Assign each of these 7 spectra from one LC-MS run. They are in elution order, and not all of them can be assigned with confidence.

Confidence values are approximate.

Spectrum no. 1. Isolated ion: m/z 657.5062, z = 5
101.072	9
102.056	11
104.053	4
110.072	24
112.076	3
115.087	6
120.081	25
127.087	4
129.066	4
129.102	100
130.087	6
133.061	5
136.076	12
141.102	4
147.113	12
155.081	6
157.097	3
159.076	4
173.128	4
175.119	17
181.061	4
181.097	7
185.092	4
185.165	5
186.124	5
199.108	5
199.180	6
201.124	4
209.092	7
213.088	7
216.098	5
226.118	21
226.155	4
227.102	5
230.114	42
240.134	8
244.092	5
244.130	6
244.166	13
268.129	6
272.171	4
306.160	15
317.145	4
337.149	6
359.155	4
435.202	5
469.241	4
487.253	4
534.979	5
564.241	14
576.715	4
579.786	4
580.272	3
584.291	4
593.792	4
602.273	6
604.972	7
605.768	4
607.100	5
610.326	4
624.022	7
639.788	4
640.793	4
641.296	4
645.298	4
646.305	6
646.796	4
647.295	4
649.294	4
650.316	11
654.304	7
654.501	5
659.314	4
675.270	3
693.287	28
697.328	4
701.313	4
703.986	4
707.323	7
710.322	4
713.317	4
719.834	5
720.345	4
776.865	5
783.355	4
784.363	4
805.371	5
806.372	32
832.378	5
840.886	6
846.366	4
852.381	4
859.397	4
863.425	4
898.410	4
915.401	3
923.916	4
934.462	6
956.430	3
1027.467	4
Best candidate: KDKDDKEDEKEKDAGNFDQNKLEEEMR
Confidence: high
Theoretical neutral mass: 3282.4946 Da | Precursor mass error: -0.0 ppm | Protein match: Probable ATP-dependent RNA helicase DDX46 (DDX46, Q7L014) | Protein positions: 135-161 | Protein's organism: Homo sapiens | Neutral mass: 3282.495 Da | Residues the ladder does not order: K1-D2, K3-D4, K6-K12, D18-N20
Annotation: 101.072 [imm Q], 102.056 [imm E], 104.053 [imm M], 120.081 [imm F], 175.119 [y1], 226.118 [b2-H2O], 227.102 [b2-NH3], 244.092 [internal DAG], 244.130 [b2], 306.160 [y2], 359.155 [internal DKD], 435.202 [y3], 469.241 [b4-H2O], 487.253 [b4], 564.241 [y4], 579.786 [y9-H2O²⁺], 580.272 [y9-NH3²⁺], 602.273 [b5], 646.305 [y10²⁺], 675.270 [y5-H2O], 693.287 [y5], 719.834 [y11²⁺], 776.865 [y12²⁺], 805.371 [y13²⁺], 806.372 [y6], 832.378 [y14-NH3²⁺], 840.886 [y14²⁺], 898.410 [y15²⁺], 934.462 [y7], 956.430 [b8-H2O]

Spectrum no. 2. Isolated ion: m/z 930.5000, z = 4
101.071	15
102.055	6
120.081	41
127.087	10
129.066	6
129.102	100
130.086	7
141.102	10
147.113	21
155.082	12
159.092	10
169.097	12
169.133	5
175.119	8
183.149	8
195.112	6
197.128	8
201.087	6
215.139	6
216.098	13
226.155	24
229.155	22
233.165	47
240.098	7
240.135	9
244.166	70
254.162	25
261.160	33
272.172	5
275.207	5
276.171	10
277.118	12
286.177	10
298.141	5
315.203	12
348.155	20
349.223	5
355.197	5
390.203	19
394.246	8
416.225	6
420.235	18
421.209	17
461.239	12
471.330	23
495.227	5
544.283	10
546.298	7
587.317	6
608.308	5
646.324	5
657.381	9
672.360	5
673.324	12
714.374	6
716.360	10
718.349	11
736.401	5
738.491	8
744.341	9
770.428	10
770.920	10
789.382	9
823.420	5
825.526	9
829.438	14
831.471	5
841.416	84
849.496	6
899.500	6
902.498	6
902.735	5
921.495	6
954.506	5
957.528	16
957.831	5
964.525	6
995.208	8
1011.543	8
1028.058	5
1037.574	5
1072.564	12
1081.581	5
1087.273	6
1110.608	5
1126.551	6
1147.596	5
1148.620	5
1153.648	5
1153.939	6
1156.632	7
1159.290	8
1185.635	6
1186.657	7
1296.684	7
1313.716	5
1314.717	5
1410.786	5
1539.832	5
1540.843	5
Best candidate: IFEAFKLTDDVKKEKEKEPEKLDKLENSAAPK isolated at M+1
Confidence: fairly high
Theoretical neutral mass: 3716.9877 Da | Protein match: Splicing factor 3B subunit 2 (SF3B2, Q13435) | Protein positions: 389-420 | Protein's organism: Homo sapiens | Neutral mass: 3717.971 Da (M+1 peak) | Residues the ladder does not order: I1-F2, T8-E18, P19-E20, N27-A29
Annotation: 102.055 [imm E], 120.081 [imm F], 129.102 [y1-H2O], 130.086 [y1-NH3], 147.113 [y1], 226.155 [y2-H2O], 233.165 [a2], 240.135 [internal AAP], 244.166 [y2], 261.160 [b2], 315.203 [y3], 348.155 [internal FEA], 355.197 [internal KEP], 390.203 [b3], 461.239 [b4], 495.227 [internal FEAF], 587.317 [y6], 608.308 [b5], 657.381 [y12²⁺], 716.360 [y7], 736.401 [b6], 770.428 [y14²⁺], 829.438 [y8], 831.471 [b7-H2O], 849.496 [b7], 954.506 [y17-H2O²⁺], 957.528 [y9], 1037.574 [y27³⁺], 1072.564 [y10], 1081.581 [b18-NH3²⁺], 1147.596 [y20-NH3²⁺], 1185.635 [y11], 1313.716 [y12], 1314.717 [b22-H2O²⁺], 1539.832 [y14], 1540.843 [y14 M+1]

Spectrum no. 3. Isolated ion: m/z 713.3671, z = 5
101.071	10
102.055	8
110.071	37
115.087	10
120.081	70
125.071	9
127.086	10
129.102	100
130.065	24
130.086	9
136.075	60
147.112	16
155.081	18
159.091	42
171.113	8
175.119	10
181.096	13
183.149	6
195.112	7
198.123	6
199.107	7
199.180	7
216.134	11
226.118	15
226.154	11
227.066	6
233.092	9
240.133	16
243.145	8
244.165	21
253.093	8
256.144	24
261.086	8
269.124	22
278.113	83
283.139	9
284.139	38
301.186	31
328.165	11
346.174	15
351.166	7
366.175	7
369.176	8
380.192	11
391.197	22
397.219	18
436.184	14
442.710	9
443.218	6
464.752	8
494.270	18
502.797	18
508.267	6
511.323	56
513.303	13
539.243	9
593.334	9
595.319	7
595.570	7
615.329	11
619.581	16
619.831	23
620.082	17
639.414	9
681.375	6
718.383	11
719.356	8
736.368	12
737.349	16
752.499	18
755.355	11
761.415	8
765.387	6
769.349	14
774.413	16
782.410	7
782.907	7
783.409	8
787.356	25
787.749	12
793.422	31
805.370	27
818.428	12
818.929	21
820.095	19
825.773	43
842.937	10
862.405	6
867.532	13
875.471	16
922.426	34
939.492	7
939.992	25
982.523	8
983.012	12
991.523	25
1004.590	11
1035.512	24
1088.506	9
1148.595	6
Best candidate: EDSKPTFPWPPGNKPSLHSVNQDHDLKPLGPK
Confidence: fairly high
Theoretical neutral mass: 3561.8005 Da | Precursor mass error: -0.4 ppm | Protein match: FYN-binding protein 1 (FYB1, O15117) | Protein positions: 123-154 | Protein's organism: Homo sapiens | Neutral mass: 3561.799 Da | Residues the ladder does not order: E1-F7, P8-W9, P11-K14, P15-L17, S19-D23, P28-L29
Annotation: 101.071 [imm Q], 102.055 [a1], 110.071 [imm H], 120.081 [imm F], 129.102 [y1-H2O], 130.086 [y1-NH3], 147.112 [y1], 159.091 [imm W], 226.154 [y2-H2O], 227.066 [b2-H2O], 244.165 [y2], 269.124 [internal PGN], 301.186 [y3], 328.165 [internal PTF-H2O], 346.174 [internal PTF], 366.175 [internal HDL], 397.219 [internal PGNK], 442.710 [b8-H2O²⁺], 494.270 [internal HDLK], 502.797 [y9²⁺], 511.323 [y5], 539.243 [b5-H2O], 615.329 [y11-H2O²⁺], 639.414 [y6], 752.499 [y7], 774.413 [y14²⁺], 787.356 [b7-H2O], 793.422 [y22³⁺], 805.370 [b7], 825.773 [y23³⁺], 842.937 [y15²⁺], 867.532 [y8], 982.523 [y18-H2O²⁺], 983.012 [y18-NH3²⁺], 991.523 [y18²⁺], 1004.590 [y9], 1088.506 [b9]

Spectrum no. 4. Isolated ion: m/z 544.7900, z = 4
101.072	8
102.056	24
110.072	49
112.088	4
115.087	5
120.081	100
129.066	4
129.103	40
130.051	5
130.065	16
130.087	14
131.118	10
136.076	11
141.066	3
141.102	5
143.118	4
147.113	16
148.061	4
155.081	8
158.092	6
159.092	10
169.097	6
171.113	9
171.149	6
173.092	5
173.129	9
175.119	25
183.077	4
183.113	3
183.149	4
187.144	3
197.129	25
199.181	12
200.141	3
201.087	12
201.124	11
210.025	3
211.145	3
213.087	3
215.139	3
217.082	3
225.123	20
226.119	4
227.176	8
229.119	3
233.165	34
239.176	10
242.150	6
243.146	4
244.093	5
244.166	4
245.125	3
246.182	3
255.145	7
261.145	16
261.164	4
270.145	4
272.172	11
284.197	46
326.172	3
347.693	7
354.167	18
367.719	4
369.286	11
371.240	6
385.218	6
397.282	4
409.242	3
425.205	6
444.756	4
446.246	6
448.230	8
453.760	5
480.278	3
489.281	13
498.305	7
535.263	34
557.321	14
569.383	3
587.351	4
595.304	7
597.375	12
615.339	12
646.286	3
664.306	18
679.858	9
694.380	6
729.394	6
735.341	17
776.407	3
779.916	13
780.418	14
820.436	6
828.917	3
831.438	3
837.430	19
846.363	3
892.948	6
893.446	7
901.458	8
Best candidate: FLLQDTVELREHHWVPR isolated at M+1
Confidence: fairly high
Other candidates: FLLQ[Deamidated]DTVELREHHWVPR, very low
Theoretical neutral mass: 2174.1385 Da | Protein match: Eukaryotic translation initiation factor 4 gamma 2 (EIF4G2, P78344) | Protein positions: 296-312 | Protein's organism: Homo sapiens | Neutral mass: 2175.131 Da (M+1 peak) | Residues the ladder does not order: F1-L3, L9-E11
Annotation, taking the likeliest candidate: 101.072 [imm Q], 102.056 [imm E], 110.072 [imm H], 112.088 [imm R-NH3], 120.081 [imm F], 158.092 [y1-NH3], 159.092 [imm W], 175.119 [y1], 233.165 [a2], 255.145 [y2-NH3], 272.172 [y2], 347.693 [y5²⁺], 371.240 [y3], 498.305 [internal VELR], 557.321 [y4], 615.339 [y9²⁺], 679.858 [y10²⁺], 694.380 [y5], 729.394 [y11²⁺], 779.916 [y12²⁺], 780.418 [y12²⁺ M+1], 828.917 [y13-NH3²⁺], 831.438 [y6], 837.430 [y13²⁺], 892.948 [y14-NH3²⁺], 893.446 [y14-NH3²⁺ M+1], 901.458 [y14²⁺]

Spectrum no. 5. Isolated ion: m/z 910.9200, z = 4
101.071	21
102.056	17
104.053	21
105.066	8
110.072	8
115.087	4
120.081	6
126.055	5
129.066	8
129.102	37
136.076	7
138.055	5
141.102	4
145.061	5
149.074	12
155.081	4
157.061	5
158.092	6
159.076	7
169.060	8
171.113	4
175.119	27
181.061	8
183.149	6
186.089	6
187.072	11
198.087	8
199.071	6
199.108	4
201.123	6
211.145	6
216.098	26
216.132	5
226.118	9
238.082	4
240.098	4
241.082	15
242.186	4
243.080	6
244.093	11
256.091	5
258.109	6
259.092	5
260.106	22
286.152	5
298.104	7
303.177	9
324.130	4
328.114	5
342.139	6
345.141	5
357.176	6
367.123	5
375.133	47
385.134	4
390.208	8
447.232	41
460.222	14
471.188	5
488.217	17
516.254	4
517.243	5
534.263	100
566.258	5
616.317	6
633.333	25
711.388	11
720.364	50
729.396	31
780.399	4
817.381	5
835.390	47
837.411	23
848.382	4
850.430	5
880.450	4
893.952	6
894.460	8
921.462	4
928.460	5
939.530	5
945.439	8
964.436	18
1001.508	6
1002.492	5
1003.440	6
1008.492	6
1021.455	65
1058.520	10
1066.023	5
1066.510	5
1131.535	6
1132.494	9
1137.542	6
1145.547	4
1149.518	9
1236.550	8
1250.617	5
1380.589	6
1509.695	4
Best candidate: MQDIKLPLSKGTMDDISQ[Deamidated]EEGSSQGEDSVSGSQR
Confidence: low
Other candidates: MQDIKLPLSKGTMDDISQEEGSSQGEDSVSGSQR isolated at M+1, low
Protein match: Structural maintenance of chromosomes protein 1A (SMC1A, Q14683) | Protein positions: 935-968 | Protein's organism: Homo sapiens | Neutral mass: 3639.651 Da
Annotation, taking the likeliest candidate: 101.071 [imm Q], 102.056 [imm E], 104.053 [imm M], 145.061 [internal GS], 158.092 [y1-NH3], 159.076 [internal GT], 169.060 [internal EG-H2O], 175.119 [y1], 183.149 [internal LP-CO], 186.089 [internal QG], 187.072 [internal EG], 198.087 [internal SQ-H2O], 201.123 [internal LS], 211.145 [internal LP], 216.098 [internal SQ], 216.132 [internal SK], 241.082 [internal Q[Deamidated]E-H2O], 242.186 [internal IK], 243.080 [b2-NH3], 244.093 [internal QD], 259.092 [internal Q[Deamidated]E], 260.106 [b2], 286.152 [y2-NH3], 303.177 [y2], 357.176 [internal QDI], 375.133 [b3], 390.208 [y3], 447.232 [y4], 460.222 [a4], 471.188 [b4-NH3], 488.217 [b4], 516.254 [y5-H2O], 517.243 [y5-NH3], 534.263 [y5], 566.258 [y11-H2O²⁺], 616.317 [b5], 633.333 [y6], 711.388 [b6-H2O], 720.364 [y7], 729.396 [b6], 817.381 [y8-H2O], 835.390 [y8], 837.411 [b15²⁺], 893.952 [b16²⁺], 894.460 [b16²⁺ M+1], 928.460 [b17-H2O²⁺], 939.530 [b8], 964.436 [y9], 1003.440 [b28³⁺], 1021.455 [y10], 1066.510 [b19²⁺], 1132.494 [y11-NH3], 1149.518 [y11], 1236.550 [y12], 1380.589 [y14]

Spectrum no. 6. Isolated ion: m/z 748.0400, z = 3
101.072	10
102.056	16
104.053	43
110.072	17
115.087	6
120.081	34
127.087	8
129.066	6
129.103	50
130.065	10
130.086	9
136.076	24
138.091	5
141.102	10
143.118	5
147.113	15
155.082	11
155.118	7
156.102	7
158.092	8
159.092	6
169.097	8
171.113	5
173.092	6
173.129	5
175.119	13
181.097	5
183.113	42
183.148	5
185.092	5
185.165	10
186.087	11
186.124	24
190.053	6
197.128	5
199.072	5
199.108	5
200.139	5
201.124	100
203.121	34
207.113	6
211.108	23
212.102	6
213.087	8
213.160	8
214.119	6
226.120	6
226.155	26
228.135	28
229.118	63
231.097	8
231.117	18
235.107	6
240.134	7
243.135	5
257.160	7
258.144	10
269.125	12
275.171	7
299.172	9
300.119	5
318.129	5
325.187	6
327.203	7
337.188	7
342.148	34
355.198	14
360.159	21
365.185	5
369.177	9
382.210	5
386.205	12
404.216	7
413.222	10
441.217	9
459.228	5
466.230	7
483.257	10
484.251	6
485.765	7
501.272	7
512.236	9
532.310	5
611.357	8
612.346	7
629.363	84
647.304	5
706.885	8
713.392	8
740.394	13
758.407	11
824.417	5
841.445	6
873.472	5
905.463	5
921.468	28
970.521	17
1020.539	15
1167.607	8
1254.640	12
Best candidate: EVMVLNATESFVYEPKEQK isolated at M+1
Confidence: low
Other candidates: EVMVLN[Deamidated]ATESFVYEPKEQK, very low
Protein match: Gamma-interferon-inducible protein 16 (IFI16, Q16666) | Protein positions: 579-597 | Protein's organism: Homo sapiens | Neutral mass: 2241.098 Da (M+1 peak)
Annotation, taking the likeliest candidate: 101.072 [imm Q], 102.056 [a1], 104.053 [imm M], 120.081 [imm F], 129.103 [y1-H2O], 130.086 [y1-NH3], 136.076 [imm Y], 138.091 [y2²⁺], 147.113 [y1], 155.082 [internal AT-H2O], 158.092 [internal NA-CO], 173.092 [internal AT], 185.165 [internal VL-CO], 186.087 [internal NA], 200.139 [internal LN-CO], 201.124 [a2], 203.121 [internal VM-CO], 207.113 [internal SF-CO], 211.108 [b2-H2O], 213.087 [internal TE-H2O], 213.160 [internal VL], 226.155 [internal PK], 228.135 [internal LN], 229.118 [b2], 231.097 [internal TE], 231.117 [internal VM], 235.107 [internal SF], 257.160 [y2-H2O], 258.144 [y2-NH3], 275.171 [y2], 299.172 [internal LNA], 300.119 [internal TES-H2O], 318.129 [internal TES], 327.203 [internal VLN], 337.188 [internal EPK-H2O], 342.148 [b3-H2O], 355.198 [internal EPK], 360.159 [b3], 386.205 [y3-H2O], 404.216 [y3], 441.217 [b4-H2O], 459.228 [b4], 483.257 [internal PKEQ], 532.310 [y4], 611.357 [y5-H2O], 629.363 [y5], 740.394 [y6-H2O], 758.407 [y6], 921.468 [y7], 1020.539 [y8], 1167.607 [y9], 1254.640 [y10]

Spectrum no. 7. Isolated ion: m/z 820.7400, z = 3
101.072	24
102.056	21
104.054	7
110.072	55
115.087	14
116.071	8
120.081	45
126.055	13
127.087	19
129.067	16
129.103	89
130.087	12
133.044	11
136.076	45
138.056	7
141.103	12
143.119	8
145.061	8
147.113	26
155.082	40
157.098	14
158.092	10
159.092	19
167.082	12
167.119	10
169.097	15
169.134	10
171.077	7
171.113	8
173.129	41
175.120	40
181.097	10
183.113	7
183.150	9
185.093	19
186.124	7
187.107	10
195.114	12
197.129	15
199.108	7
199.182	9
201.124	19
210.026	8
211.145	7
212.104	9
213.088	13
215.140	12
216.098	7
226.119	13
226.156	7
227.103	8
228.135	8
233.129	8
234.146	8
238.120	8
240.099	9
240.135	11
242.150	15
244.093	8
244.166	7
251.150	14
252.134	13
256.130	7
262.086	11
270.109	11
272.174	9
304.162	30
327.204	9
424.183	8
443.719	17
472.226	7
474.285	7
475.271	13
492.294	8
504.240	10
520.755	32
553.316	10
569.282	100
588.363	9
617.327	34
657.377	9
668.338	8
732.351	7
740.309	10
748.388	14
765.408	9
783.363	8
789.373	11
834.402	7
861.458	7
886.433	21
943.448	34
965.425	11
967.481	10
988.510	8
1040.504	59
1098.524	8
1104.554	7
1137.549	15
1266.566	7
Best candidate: QLLHLC[Carbamidomethyl]LQDGGSPPGPGDLAEER isolated at M+1
Confidence: fairly high
Theoretical neutral mass: 2458.1911 Da | Protein match: Signal-induced proliferation-associated protein 1 (SIPA1, Q96FS4) | Protein positions: 806-828 | Protein's organism: Homo sapiens | Neutral mass: 2459.198 Da (M+1 peak) | Residues the ladder does not order: Q1-L2, L3-H4, L5-C6, L7-S12, A20-E21
Annotation: 101.072 [a1], 102.056 [imm E], 110.072 [imm H], 133.044 [imm C(cam)], 158.092 [y1-NH3], 175.120 [y1], 212.104 [internal GPG], 242.150 [b2], 252.134 [internal PPG], 270.109 [internal PGD], 304.162 [y2], 424.183 [internal PGPGD], 443.719 [y8²⁺], 472.226 [y9²⁺], 474.285 [b4-H2O], 475.271 [b4-NH3], 492.294 [b4], 504.240 [y4], 520.755 [y10²⁺], 569.282 [y11²⁺], 617.327 [y5], 732.351 [y6], 748.388 [b6-NH3], 765.408 [b6], 789.373 [y7], 861.458 [b7-NH3], 886.433 [y8], 943.448 [y9], 1040.504 [y10], 1104.554 [b9-NH3], 1137.549 [y11]
Probably co-isolated: SLPSAVYC[Carbamidomethyl]IEDKMAIDDKYSR [z=3] - 201.124 [b2], 668.338 [y5], 783.363 [y6], 967.481 [y8], 1098.524 [y9]

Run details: Organism(s): Homo sapiens. Experimental condition: material: peripheral blood mononuclear cells; treatment: inflammatory stimulation; extract: nuclear proteins; method: Q Exactive LC-MS/MS. Protease for the digest: trypsin. Ions fragmented via HCD.